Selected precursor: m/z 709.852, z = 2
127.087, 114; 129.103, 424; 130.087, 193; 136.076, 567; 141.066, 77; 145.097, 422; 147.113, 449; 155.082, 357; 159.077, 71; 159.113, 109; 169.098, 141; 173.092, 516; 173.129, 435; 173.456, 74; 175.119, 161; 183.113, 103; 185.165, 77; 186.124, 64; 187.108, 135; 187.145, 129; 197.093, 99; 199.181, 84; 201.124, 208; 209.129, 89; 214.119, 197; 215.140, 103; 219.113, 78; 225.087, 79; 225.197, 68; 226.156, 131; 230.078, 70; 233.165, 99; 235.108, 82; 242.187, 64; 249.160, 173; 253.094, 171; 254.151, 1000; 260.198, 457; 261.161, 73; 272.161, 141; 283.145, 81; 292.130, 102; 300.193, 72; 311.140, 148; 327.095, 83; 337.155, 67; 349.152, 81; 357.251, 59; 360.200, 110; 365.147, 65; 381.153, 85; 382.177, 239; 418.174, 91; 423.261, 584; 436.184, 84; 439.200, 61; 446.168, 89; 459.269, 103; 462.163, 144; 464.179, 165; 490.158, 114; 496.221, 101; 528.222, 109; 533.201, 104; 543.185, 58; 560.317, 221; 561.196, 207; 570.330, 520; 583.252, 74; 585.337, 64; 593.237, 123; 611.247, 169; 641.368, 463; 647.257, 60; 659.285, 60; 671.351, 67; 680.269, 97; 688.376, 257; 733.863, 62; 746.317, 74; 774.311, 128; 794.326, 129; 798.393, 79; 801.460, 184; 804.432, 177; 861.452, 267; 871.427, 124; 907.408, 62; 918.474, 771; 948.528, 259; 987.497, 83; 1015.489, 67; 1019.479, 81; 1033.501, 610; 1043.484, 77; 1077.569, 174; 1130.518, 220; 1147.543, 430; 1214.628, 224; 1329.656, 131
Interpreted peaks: y1 (147.113), y2 (260.198), y3 (423.261), y4 (570.330), y5 (641.368), y6 (804.432), y7 (861.452), y8 (918.474), y9 (1033.501), y10 (1147.543), b2 (173.092), b3 (272.161), y1-H2O (129.103), y1-NH3 (130.087), y2-H2O (242.187), y10-NH3 (1130.518), y12-H2O (1329.656), b2-H2O (155.082), b3-H2O (254.151), a2 (145.097), TV-CO internal (173.129), TV-H2O internal (183.113), VN-CO internal (186.124), TV internal (201.124), VN internal (214.119), AF internal (219.113), NN[Deamidated] internal (230.078), YA internal (235.108), FY-CO internal (283.145), GYA internal (292.130), FY internal (311.140), GGYA internal (349.152), YAF internal (382.177), GYAF internal (439.200), imm Y (136.076)
Assignment: ATVNN[Deamidated]GGYAFYLK (firm)
Modified residues: deamidation on N5; Molecular formula: C66H95N15O20; Calculated monoisotopic mass: 1417.6878 Da; Matched intensity: 60%; Backbone bonds with an ion: 11 of 12; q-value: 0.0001; Precursor neutral mass: 1417.689 Da; Order not fixed by the main ion series: A1-T2

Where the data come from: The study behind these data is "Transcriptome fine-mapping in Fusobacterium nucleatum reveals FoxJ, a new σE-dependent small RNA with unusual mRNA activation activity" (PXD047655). Sample organism: Fusobacterium nucleatum subsp. nucleatum ATCC 23726. Sample details: strain: ATCC 23726; material: cells; genome: NZ_CP028109.1. Protein digestion was performed with trypsin. Fragmentation by HCD; spectra measured on Orbitrap Fusion.